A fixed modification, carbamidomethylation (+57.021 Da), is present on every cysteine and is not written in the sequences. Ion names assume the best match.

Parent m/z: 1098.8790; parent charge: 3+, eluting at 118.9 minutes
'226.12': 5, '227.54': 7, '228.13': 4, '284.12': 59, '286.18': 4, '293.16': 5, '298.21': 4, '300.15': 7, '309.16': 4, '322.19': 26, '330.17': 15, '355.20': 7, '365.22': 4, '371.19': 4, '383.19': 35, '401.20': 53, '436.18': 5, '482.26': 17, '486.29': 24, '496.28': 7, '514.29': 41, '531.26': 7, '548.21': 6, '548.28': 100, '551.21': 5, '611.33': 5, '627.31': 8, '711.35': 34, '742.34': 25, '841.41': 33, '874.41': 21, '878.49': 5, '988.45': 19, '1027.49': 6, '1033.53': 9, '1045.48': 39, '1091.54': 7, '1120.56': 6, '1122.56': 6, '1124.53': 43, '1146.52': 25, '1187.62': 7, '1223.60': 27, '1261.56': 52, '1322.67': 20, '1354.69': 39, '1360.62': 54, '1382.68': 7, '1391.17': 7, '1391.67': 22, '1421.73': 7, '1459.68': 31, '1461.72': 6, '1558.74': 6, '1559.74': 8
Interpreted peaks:
* 322.19 = y2
* 226.12 = y3++
* 548.28 = y4
* 711.35 = y5
* 874.41 = y6
* 988.45 = y7
* 1045.48 = y8
* 1146.52 = y9
* 1261.56 = y10
* 1360.62 = y11
* 1459.68 = y12
* 1558.74 = y13
* 1391.17 = y25++
* 286.18 = b3
* 401.20 = b4
* 514.29 = b5
* 878.49 = b9
* 1354.69 = b13
* 531.26 = y4-NH3
* 383.19 = b4-H2O
* 496.28 = b5-H2O
* 486.29 = a5
* 284.12 = PAD internal
* 298.21 = VVV internal
* 330.17 = ITD internal
* 365.22 = LPPG internal
* 436.18 = TGNY internal
* 482.26 = PADVV internal
* 1391.67 = y25++ M+1
* 1559.74 = y13 M+1
Best match: AITDLPPGLFDDVPADVVVVDTGNYYPEFR
Probability: 99%
Close rivals: none close
Calculated monoisotopic mass: 3293.6132 Da; Mass error: +0.6 ppm; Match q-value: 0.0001; Source protein: NADP oxidoreductase, coenzyme F420-dependent (MXAN_2180, Q1DAC0); Taxon: Myxococcus xanthus; Measured neutral mass: 3293.615 Da

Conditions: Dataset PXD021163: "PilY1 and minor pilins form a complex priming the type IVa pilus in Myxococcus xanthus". The sample analysed here came from Myxococcus xanthus DK 1622. Recorded for this sample: strain: DK1622 derivative. The peptides result from digestion with trypsin. The mass spectrometer was Q Exactive.